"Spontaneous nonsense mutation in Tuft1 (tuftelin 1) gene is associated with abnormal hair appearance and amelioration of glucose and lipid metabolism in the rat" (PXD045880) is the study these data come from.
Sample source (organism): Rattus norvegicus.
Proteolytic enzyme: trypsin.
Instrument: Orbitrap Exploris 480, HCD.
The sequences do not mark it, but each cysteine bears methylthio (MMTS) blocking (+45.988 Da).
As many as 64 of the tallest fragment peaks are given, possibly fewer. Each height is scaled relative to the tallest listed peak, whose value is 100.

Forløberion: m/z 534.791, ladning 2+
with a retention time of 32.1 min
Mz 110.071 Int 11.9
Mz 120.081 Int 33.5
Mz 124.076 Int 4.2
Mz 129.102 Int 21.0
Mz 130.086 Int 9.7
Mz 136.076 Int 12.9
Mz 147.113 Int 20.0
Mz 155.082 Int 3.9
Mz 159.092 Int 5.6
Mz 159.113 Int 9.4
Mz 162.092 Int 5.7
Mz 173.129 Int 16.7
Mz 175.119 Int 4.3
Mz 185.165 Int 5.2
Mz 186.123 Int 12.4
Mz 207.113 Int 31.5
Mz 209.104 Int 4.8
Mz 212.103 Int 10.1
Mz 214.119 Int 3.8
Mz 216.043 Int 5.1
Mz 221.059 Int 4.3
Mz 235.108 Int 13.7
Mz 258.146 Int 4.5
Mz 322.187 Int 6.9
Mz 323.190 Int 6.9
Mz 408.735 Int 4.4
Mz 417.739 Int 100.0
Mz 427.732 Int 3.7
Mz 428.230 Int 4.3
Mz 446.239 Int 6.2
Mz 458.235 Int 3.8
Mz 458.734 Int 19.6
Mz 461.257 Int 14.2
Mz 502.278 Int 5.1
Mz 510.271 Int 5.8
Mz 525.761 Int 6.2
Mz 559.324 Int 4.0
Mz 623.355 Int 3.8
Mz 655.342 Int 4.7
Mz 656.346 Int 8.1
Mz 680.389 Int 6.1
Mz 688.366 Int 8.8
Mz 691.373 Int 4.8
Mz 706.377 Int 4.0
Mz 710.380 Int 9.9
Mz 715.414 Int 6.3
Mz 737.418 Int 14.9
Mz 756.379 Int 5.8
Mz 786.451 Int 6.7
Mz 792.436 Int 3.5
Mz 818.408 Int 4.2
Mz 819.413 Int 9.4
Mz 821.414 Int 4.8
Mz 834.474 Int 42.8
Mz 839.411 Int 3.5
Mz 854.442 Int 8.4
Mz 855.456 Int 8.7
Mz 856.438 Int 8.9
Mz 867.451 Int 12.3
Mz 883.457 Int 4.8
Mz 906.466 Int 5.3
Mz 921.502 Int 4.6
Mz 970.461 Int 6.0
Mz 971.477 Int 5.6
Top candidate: FSPGYKIEK [0.99]
Mods: none
Formula: C51H77N11O14
Cleavages seen: 4 of 8
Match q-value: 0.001
Precursor neutral mass: 1067.567 Da
Order taken from the database: G4-E8
Ion assignments: 417.739: y7^2, 834.474: y7, 120.081: F immonium, 207.113: a2, 129.102: y1-H2O, 147.113: y1, 737.418: y6, 461.257: y8^2, 235.108: b2, 136.076: Y immonium, 130.086: y1-NH3, 688.366: int(PGYKIE), 446.239: int(PGYK), 921.502: y8, 258.146: y2-H2O, 408.735: y7-H2O^2, 559.324: int(PGYKI), 155.082: int(PG)